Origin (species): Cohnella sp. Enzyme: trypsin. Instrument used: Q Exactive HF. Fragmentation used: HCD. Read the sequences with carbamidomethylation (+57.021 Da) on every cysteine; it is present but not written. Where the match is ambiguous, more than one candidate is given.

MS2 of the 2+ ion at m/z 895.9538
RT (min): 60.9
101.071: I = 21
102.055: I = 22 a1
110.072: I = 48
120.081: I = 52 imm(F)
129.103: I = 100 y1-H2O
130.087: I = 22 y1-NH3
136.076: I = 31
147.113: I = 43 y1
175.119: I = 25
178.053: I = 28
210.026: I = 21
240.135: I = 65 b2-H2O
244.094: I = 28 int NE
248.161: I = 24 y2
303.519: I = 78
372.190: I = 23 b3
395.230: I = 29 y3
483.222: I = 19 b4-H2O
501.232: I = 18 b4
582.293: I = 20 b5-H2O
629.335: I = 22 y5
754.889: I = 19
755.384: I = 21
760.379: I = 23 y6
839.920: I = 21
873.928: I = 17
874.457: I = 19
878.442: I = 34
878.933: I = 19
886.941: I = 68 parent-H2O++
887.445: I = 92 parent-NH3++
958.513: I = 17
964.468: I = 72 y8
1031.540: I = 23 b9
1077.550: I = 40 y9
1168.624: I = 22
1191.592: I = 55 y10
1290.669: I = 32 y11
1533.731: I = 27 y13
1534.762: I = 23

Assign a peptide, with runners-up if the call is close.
{"EKNEVNLGFMSFFTK": "probable, 90%"}

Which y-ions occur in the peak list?
y1, y2, y3, y5, y6, y8, y9, y10, y11 and y13.

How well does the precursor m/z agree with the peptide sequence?
Calculated m/z 895.9427 implies an error of +12.4 ppm.